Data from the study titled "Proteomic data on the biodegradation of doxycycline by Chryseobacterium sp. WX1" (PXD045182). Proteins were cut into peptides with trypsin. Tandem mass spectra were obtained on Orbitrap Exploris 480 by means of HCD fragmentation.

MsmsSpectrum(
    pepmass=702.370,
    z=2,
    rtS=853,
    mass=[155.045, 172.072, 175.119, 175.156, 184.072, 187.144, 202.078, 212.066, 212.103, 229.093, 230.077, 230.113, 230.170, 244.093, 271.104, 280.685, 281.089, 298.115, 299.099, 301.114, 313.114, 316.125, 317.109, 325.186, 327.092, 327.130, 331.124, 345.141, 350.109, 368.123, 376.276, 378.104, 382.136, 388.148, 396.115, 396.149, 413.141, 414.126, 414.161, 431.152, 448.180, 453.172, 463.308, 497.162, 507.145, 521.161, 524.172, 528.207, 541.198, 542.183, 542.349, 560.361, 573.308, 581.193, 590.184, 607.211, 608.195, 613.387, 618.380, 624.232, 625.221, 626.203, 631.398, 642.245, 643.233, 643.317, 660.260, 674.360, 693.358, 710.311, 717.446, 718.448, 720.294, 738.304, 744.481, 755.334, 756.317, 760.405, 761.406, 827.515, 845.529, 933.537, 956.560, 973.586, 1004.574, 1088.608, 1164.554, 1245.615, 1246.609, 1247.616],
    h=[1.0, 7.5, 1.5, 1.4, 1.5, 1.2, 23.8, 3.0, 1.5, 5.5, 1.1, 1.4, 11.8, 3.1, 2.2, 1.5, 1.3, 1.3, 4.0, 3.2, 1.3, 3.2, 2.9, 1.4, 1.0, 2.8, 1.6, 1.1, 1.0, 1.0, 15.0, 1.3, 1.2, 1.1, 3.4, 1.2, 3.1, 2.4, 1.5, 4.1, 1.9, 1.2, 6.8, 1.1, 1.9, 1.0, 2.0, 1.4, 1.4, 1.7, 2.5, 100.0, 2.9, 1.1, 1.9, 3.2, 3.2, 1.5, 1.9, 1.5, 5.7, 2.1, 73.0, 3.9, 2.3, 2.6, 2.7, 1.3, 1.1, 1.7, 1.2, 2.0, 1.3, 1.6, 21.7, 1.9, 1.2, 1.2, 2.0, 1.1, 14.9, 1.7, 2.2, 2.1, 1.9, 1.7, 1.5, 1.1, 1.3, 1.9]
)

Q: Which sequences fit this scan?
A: NGGSDQTIAPSK(tmt), near certain, 99%

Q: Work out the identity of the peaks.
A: 376.28: y1 | 463.31: y2 | 560.36: y3 | 631.40: y4 | 744.48: y5 | 845.53: y6 | 973.59: y7 | 1088.61: y8 | 172.07: b2 | 229.09: b3 | 316.13: b4 | 431.15: b5 | 660.26: b7 | 542.35: y3-H2O | 613.39: y4-H2O | 827.52: y6-H2O | 956.56: y7-NH3 | 155.05: b2-NH3 | 212.07: b3-NH3 | 298.12: b4-H2O | 299.10: b4-NH3 | 413.14: b5-H2O | 414.13: b5-NH3 | 541.20: b6-H2O | 542.18: b6-NH3 | 642.25: b7-H2O | 643.23: b7-NH3 | 755.33: b8-H2O | 756.32: b8-NH3 | 693.36: parent-H2O^2 | 212.10: internal-QT-H2O | 230.11: internal-QT | 244.09: internal-DQ | 313.11: internal-SDQ-H2O | 317.11: internal-GGSD | 327.13: internal-DQT-H2O | 331.12: internal-SDQ | 345.14: internal-DQT | 388.15: internal-GSDQ | 230.17: intact tag

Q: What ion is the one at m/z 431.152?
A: Ion b5 is the peak at m/z 431.152: the first 5 residues (NGGSD), charge 1+.

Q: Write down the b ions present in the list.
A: b2, b3, b4, b5 and b7.

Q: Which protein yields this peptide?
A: M42 family peptidase (EG352_01535, A0AAD0YQM2, Chryseobacterium indologenes), residues 89 to 100; the same sequence is also encoded elsewhere (other genes: 4).